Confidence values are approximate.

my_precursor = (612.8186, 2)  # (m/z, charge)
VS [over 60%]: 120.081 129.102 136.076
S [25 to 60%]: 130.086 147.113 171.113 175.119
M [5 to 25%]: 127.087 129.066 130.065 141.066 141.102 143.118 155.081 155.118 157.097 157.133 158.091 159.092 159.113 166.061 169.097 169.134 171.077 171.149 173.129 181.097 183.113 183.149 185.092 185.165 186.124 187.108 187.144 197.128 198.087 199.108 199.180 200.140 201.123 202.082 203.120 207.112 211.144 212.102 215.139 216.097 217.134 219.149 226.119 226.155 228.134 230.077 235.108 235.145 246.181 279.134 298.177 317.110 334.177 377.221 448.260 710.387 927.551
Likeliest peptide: VSNDVVYAMVK
Confidence: very strong
PTMs: none
Formula: C54H89N13O17S
Calculated mass: 1223.6220 Da
Precursor error: +0.5 ppm
Intensity explained: 35%
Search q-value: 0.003
Residues the ladder does not order: V1-S2, N3-V5, V6-Y7
Annotated peaks:
  147.113 y1 +K
  246.181 y2 +V
  377.221 y3 +M
  448.260 y4 +A
  710.387 y6 +VY
  187.108 b2 +VS
  129.102 y1-H2O
  130.086 y1-NH3
  169.097 b2-H2O
  159.113 a2
  317.110 int(SND)
  334.177 int(VYA)
  136.076 imm(Y)

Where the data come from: Conditions of this sample: organism: wastewater treatment plant microbial community; extract: total protein, tryptic peptides. Digestion of the proteins employed trypsin. The instrument in this experiment was Q Exactive Plus; ions were fragmented by HCD.